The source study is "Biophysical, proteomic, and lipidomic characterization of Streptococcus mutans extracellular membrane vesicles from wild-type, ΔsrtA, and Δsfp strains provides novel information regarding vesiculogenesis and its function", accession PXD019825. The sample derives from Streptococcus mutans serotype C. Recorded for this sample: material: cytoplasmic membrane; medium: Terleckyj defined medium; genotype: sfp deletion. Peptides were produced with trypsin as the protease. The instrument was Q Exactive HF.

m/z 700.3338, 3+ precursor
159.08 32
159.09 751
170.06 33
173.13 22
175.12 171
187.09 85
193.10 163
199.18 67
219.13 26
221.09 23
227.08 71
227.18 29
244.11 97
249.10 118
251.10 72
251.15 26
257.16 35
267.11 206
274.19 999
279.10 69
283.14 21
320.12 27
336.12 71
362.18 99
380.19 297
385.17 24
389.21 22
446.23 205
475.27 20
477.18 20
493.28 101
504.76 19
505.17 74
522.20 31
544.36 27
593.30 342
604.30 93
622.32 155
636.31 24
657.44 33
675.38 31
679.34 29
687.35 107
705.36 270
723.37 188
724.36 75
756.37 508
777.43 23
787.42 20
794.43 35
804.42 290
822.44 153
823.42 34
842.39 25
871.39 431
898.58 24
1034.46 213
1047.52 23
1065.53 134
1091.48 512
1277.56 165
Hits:
#1 EHLLETVWGYDYFGDVR: secure, 99%
Modified residues: none; Precursor error: -0.0 ppm; Backbone bonds with an ion: 15 of 16; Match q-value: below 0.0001; Measured neutral mass: 2097.980 Da; Order not shown by the fragments: E1-H2
Fragment matches:
m/z 274.19: y2
m/z 159.09: W immonium
m/z 1091.48: y9
m/z 756.37: y6
m/z 871.39: y7
m/z 593.30: y5
m/z 380.19: b3
m/z 804.42: b7-H2O
m/z 705.36: b6-H2O
m/z 1034.46: y8
m/z 267.11: b2
m/z 446.23: y4
m/z 723.37: b6
m/z 175.12: y1
m/z 1277.56: y10
m/z 193.10: int(GY-CO)
m/z 622.32: b5
m/z 822.44: b7
m/z 1065.53: b9
m/z 249.10: b2-H2O
m/z 493.28: b4
m/z 362.18: b6(2+)
m/z 244.11: int(WG)
m/z 604.30: b5-H2O
m/z 251.10: int(YD-CO)
m/z 336.12: int(GYD)
m/z 279.10: int(YD)
m/z 199.18: int(LL-CO)
m/z 257.16: y2-NH3
m/z 522.20: int(WGYD)
m/z 227.18: int(LL)
m/z 320.12: int(FGD)
m/z 251.15: int(HL)
m/z 1047.52: b9-H2O
m/z 221.09: int(GY)
m/z 389.21: y3
m/z 475.27: b4-H2O
m/z 504.76: b8(2+)